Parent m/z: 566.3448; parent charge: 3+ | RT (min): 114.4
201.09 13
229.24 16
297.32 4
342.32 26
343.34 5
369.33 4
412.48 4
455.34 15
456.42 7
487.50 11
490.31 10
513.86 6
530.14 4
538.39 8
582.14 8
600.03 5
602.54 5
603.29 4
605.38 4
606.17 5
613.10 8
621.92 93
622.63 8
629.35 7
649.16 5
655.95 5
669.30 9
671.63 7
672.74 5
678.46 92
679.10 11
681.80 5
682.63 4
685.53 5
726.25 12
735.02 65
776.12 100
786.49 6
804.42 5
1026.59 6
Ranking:
- DLLIINKTDLAKLVGA (high, 99%)
Modified residues: none; Theoretical neutral mass: 1696.0135 Da; Precursor error: -0.5 ppm; Explained intensity: 78%; Bond coverage: 7 of 15; Organism: Schizosaccharomyces pombe; Order not shown by the fragments: D1-L2, I5-T8, L10-A11, K12-V14, G15-A16
Fragment annotation:
m/z 201.09: a2
m/z 229.24: b2
m/z 342.32: b3
m/z 455.34: b4
m/z 487.50: y5
m/z 513.86: b9^2
m/z 606.17: b11^2
m/z 613.10: y12-18^2
m/z 621.92: y12^2
m/z 671.63: y7
m/z 678.46: y13^2
m/z 726.25: y14-18^2 or b13^2
m/z 735.02: y14^2
m/z 776.12: b14^2
m/z 786.49: y8
m/z 1026.59: b9

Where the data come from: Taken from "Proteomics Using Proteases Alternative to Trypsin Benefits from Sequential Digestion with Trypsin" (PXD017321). This sample is of Schizosaccharomyces pombe OY26 origin. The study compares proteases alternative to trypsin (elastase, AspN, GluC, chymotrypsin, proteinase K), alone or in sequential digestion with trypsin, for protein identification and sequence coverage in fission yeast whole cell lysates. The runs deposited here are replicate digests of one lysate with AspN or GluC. Sample conditions: strain: oy26; material: whole cell lysate; extract: in-gel digest with AspN. enzyme=Asp-N. Acquisition: CID on LTQ Orbitrap Elite. MS2 resolution: low (0.5 m/z tolerance).